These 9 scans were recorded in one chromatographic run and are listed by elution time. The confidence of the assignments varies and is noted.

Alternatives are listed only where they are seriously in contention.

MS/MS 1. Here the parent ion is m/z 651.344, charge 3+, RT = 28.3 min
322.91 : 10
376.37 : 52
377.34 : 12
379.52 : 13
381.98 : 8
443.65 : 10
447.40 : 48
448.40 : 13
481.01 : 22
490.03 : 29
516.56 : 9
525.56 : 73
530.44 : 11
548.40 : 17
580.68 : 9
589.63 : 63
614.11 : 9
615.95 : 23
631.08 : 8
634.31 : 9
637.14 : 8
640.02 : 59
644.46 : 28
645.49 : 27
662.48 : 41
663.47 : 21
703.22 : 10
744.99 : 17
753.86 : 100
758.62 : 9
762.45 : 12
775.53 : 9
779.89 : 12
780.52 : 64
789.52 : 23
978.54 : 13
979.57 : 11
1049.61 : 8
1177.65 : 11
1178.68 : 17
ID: [TMT6plex]-EM[Oxidation]QQSEAQINTAK[TMT6plex]
Estimated confidence: 99%
Assigned peaks:
376.37  y1
377.34  y1 13C
447.40  y2
448.40  y2 13C
481.01  b6-18^2
490.03  b6^2
516.56  b7-18^2
525.56  b7^2
530.44  y3-18
548.40  y3
589.63  b8^2
634.31  b3
644.46  y4-18
662.48  y4
663.47  y4 13C
703.22  b10^2
758.62  y5-17
762.45  b4
775.53  y5
978.54  b6
1049.61  b7
1177.65  b8

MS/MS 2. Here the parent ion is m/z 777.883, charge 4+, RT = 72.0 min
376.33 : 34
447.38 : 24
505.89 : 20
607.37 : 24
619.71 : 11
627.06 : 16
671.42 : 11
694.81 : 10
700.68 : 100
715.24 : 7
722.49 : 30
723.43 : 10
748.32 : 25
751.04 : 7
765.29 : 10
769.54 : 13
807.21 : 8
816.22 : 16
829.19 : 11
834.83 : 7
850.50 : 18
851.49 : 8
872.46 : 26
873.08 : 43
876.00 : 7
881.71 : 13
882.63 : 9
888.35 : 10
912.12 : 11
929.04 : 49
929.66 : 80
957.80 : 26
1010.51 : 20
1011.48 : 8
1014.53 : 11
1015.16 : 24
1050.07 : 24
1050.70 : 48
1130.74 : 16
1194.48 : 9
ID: [TMT6plex]-QQSPDADRVDSTTLLGNAC[Carbamidomethyl]QDC[Carbamidomethyl]AK[TMT6plex]
Estimated confidence: 99%
Assigned peaks:
376.33  y1
447.38  y2
505.89  y6^2
607.37  y3
627.06  y9^2
671.42  b10^2
715.24  b11^2
722.49  y4
723.43  y4 13C
765.29  b12^2
816.22  b13^2
850.50  y5
851.49  y5 13C
872.46  b14^2
929.04  b15^2
957.80  b16^2
1010.51  y6
1011.48  y6 13C
1014.53  b17^2
1050.07  b18^2
1194.48  b20^2

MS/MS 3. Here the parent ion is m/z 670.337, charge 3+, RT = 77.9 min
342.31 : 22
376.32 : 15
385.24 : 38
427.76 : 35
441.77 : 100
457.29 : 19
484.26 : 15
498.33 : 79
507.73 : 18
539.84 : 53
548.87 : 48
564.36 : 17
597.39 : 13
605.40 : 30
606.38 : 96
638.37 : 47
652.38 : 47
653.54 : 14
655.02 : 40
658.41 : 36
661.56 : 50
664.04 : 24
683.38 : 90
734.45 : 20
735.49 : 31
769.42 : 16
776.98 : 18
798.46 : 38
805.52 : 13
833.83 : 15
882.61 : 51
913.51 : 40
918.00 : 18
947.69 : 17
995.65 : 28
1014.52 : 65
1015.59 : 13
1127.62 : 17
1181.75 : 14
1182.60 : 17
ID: [TMT6plex]-HLC[Carbamidomethyl]EILTDDPEGGPAR
Estimated confidence: 99%
Assigned peaks:
342.31  y7^2
385.24  b4^2
441.77  b5^2
457.29  y5
498.33  b6^2
507.73  y10^2
548.87  b7^2
564.36  y11^2
597.39  b8-18^2
606.38  b8^2
655.02  b9-18^2
664.04  b9^2
683.38  y7
769.42  b4
776.98  b11^2
798.46  y8
805.52  b12^2
833.83  b13^2
882.61  b14^2 or b5
913.51  y9
918.00  b15^2
995.65  b6
1014.52  y10
1015.59  y10 13C
1127.62  y11

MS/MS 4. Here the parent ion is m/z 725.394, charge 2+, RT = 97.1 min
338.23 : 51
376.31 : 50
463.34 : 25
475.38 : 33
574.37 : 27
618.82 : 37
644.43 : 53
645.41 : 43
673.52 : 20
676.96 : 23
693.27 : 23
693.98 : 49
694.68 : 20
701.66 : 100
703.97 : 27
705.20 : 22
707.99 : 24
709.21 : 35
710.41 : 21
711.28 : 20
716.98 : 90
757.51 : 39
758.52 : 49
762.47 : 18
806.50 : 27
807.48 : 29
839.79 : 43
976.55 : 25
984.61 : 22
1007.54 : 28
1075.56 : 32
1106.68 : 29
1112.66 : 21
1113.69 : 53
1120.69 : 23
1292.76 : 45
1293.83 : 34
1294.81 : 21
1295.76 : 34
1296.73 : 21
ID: [TMT6plex]-TLAELPEEYR
Estimated confidence: 90%
Assigned peaks:
338.23  y2
644.43  b4
693.27  y5
757.51  b5
806.50  y6
1112.66  b8

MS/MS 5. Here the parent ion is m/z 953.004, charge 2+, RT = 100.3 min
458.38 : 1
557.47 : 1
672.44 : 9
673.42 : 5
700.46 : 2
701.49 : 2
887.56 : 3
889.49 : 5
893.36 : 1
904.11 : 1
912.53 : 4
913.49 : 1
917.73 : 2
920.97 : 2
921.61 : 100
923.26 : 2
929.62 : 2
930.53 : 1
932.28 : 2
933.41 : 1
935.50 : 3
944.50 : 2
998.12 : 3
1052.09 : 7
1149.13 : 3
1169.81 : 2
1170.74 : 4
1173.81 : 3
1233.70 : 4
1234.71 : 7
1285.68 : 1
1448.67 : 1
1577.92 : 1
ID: [TMT6plex]-VEVDGSIM[Oxidation]EGGGQILR
Estimated confidence: 90%
Assigned peaks:
672.44  b4
673.42  b4 13C
700.46  y7
701.49  a5
912.53  b7-17
913.49  b7-17 13C
1233.70  y12
1234.71  a10

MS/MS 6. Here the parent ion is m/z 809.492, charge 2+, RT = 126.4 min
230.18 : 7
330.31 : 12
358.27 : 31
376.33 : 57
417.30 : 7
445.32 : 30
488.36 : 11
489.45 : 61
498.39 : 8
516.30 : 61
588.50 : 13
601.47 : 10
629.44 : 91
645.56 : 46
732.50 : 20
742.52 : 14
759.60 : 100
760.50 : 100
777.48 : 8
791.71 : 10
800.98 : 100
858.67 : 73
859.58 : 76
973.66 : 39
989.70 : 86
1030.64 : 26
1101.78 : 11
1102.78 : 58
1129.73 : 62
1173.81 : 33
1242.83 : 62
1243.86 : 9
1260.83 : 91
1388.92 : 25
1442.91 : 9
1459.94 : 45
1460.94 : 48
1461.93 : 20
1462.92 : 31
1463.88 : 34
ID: [TMT6plex]-QSALMVNGVLK[TMT6plex]
Estimated confidence: 99%
Assigned peaks:
330.31  a1
358.27  b1
376.33  y1
417.30  a2
445.32  b2
488.36  a3
489.45  y2
498.39  b3-18
516.30  b3
588.50  y3
601.47  a4
629.44  b4
645.56  y4
732.50  a5
742.52  b5-18 or y5-17
759.60  y5
800.98  prec-18^2
858.67  y6
859.58  b6
973.66  b7
989.70  y7
1030.64  b8
1101.78  a9
1102.78  y8
1129.73  b9
1173.81  y9
1242.83  b10
1260.83  y10

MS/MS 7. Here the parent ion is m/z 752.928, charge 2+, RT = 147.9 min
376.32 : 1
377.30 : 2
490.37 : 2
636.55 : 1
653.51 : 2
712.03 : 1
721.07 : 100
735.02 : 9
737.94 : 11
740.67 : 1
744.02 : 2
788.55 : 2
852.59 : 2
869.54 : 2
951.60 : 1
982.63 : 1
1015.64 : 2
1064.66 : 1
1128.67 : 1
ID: [TMT6plex]-FLYSELM[Oxidation]K[TMT6plex]
Estimated confidence: 90%
Assigned peaks:
376.32  y1
377.30  b1
490.37  b2
653.51  b3
869.54  b5
982.63  b6

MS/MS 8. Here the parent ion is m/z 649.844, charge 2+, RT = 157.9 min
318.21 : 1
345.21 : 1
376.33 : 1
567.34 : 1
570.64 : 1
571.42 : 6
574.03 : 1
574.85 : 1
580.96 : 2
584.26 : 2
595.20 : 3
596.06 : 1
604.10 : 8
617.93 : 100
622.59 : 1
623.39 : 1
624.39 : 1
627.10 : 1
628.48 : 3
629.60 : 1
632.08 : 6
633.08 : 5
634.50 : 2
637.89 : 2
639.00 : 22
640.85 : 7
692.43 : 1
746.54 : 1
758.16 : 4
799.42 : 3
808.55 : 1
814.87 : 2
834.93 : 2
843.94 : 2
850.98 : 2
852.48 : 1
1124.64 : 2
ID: [TMT6plex]-DMM[Oxidation]FQLLR
Estimated confidence: 55%
Could also be: [TMT6plex]-DM[Oxidation]MFQLLR, probability 35%
The doubt is over which residue is modified.
Assigned peaks for the leading candidate:
595.20  a3
640.85  prec-18^2

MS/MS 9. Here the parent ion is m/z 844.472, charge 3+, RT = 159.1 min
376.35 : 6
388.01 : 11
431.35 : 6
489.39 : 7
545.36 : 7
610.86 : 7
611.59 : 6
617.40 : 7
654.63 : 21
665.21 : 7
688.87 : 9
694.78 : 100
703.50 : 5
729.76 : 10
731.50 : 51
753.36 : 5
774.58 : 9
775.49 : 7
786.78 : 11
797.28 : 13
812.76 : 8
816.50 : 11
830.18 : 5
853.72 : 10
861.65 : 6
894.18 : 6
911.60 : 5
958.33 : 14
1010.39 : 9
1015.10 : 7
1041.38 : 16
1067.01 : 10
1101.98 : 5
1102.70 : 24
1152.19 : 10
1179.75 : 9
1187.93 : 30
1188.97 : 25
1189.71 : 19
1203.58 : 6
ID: [TMT6plex]-VALGNTWK[TMT6plex]ENLTELSGGQR
Estimated confidence: 90%
Assigned peaks:
617.40  y6
729.76  b9^2
786.78  b10^2
958.33  b13^2
1010.39  y16^2
1067.01  y17^2
1101.98  y18^2
1203.58  y11

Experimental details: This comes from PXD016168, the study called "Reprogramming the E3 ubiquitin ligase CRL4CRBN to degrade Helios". Sample organism: Homo sapiens. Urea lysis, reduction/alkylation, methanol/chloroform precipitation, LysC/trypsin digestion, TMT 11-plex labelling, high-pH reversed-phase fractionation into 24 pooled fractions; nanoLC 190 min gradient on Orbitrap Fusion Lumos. Sample conditions: run type: fraction series; strain: Jurkat; material: cells; health: T-cell acute lymphoblastic leukemia cell line; time: 4 hours; tmt channels: vehicle (DMSO) x3, ALV1 1 µM, ALV2 1 µM; fraction: 13. The protease here was trypsin. Instrument: Orbitrap Fusion Lumos, CID. Fragment masses are of low resolution, good to about 0.5 m/z.